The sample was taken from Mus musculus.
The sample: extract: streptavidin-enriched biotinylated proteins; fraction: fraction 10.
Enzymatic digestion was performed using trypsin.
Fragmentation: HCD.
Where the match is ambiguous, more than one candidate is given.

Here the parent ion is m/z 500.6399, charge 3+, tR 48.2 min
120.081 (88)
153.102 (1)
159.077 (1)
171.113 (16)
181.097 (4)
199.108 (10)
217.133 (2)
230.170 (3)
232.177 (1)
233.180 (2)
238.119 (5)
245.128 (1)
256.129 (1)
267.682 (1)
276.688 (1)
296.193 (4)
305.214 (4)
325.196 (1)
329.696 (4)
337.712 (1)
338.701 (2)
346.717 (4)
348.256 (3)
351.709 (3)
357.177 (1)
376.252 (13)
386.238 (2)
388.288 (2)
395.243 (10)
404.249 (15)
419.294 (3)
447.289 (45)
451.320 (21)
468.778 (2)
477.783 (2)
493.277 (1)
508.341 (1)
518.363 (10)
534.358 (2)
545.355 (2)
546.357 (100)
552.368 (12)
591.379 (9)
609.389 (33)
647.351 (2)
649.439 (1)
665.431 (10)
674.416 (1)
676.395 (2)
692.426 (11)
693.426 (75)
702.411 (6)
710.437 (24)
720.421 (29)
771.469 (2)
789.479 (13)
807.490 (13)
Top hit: (tmtpro)-AAVFPTGTK(tmtpro) (99%)
Modifications: a TMTpro tag on the N-terminus and a TMTpro tag on K9 | Formula: C57[13C]14H116N12[15N]4O18 | Neutral mass: 1498.898 Da | Termini: one end was not made by the enzyme
Matched peaks: immonium F 120.081; internal TG 159.077; internal AV 171.113; internal PT-H2O 181.097; internal PT 199.108; internal FP-CO 217.133; internal PTG-H2O 238.119; internal FP 245.128; internal PTG 256.129; y2-H2O²⁺ 267.682; y2²⁺ 276.688; y3-H2O²⁺ 296.193; whole tag 305.214; y4-H2O²⁺ 346.717; a1 348.256; internal PTGT 357.177; b1 376.252; y5-H2O²⁺ 395.243; y5²⁺ 404.249; a2 419.294; b2 447.289; y1 451.320; y6-H2O²⁺ 468.778; y6²⁺ 477.783; a3 518.363; y2-H2O 534.358; b3 546.357; y2 552.368; y3-H2O 591.379; y3 609.389; a4 665.431; y4-H2O 692.426; b4 693.426; y4 710.437; y5-H2O 789.479; y5 807.490